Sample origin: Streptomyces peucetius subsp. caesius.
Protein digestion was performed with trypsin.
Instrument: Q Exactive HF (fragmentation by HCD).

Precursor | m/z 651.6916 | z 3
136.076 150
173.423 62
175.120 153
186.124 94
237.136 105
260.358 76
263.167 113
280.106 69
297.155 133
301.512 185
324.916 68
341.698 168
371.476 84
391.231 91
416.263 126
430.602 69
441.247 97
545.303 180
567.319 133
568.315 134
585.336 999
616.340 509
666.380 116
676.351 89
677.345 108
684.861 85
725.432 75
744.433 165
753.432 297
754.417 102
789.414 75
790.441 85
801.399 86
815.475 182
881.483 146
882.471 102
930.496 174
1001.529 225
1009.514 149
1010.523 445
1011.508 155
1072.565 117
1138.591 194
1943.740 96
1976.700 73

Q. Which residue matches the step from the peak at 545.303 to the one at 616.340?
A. A residue mass of 71.037, that of alanine (A), matches the observed gap of 71.037.

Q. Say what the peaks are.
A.
- b5, 585.34
- y6, 616.34
- b7, 753.43
- y10, 1001.53
- b11, 1138.59
- y8, 815.48
- y5, 545.30
- y9, 930.50
- b6++, 341.70
- y7, 744.43
- y1, 175.12
- b8, 881.48
- b5-NH3, 568.32
- b5-H2O, 567.32
- internal PAQ, 297.16
- y4, 416.26
- y11, 1072.57
- b8++, 441.25
- y14-NH3++, 676.35
- y14++, 684.86
- a7, 725.43

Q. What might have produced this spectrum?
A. {"RVLTDPAQAADAKAELAGR": 0.99}

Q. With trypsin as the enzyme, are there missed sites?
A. The peptide has 2, after R1 and K13.

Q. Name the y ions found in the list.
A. y1, y4, y5, y6, y7, y8, y9, y10, y11 and y14.

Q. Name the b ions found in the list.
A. b5, b6, b7, b8 and b11.

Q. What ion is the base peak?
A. m/z 585.336 is b5: the first 5 residues (RVLTD), charge 1+.